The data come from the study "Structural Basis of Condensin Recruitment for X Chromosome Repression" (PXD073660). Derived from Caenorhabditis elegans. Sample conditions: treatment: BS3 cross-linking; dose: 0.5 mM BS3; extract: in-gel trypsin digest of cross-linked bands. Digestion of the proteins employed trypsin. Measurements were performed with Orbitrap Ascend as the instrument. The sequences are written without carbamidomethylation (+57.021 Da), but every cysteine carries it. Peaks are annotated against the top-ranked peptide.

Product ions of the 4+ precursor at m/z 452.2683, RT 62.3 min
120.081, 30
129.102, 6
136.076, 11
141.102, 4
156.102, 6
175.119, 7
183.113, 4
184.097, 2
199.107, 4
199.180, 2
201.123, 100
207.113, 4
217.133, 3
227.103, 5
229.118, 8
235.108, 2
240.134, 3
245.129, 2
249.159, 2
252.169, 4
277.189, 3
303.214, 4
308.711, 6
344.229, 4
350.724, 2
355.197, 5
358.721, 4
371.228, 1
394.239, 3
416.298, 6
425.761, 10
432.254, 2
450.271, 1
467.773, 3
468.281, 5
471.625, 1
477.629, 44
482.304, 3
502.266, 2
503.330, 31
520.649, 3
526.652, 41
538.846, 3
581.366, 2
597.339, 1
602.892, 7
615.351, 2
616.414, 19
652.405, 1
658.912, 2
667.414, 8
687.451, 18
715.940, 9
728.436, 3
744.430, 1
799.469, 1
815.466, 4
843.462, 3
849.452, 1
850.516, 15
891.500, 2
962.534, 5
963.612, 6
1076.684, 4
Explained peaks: 175.119 (y1), 303.214 (y2), 416.298 (y3), 503.330 (y4), 252.169 (y4^2), 616.414 (y5), 308.711 (y5^2), 687.451 (y6), 344.229 (y6^2), 850.516 (y7), 425.761 (y7^2), 482.304 (y8^2), 1076.684 (y9), 538.846 (y9^2), 602.892 (y10^2), 667.414 (y11^2), 715.940 (y12^2), 477.629 (y12^3), 526.652 (y13^3), 229.118 (b2), 843.462 (b7), 201.123 (a2), 815.466 (a7), 199.107 (int(PE-28)), 207.113 (int(YA-28)), 217.133 (int(FP-28)), 227.103 (int(PE)), 235.108 (int(YA)), 245.129 (int(FP)), 355.197 (int(PEK)), 371.228 (int(EKL)), 468.281 (int(PEKL)), 502.266 (int(FPEK)), 581.366 (int(PEKLI)), 744.430 (int(PEKLIY)), 120.081 (imm. F), 136.076 (imm. Y)
Matches:
* DIFPEKLIYALSIKR [0.99]
Modified residues: none; Explained intensity: 85%; Observed mass: 1805.044 Da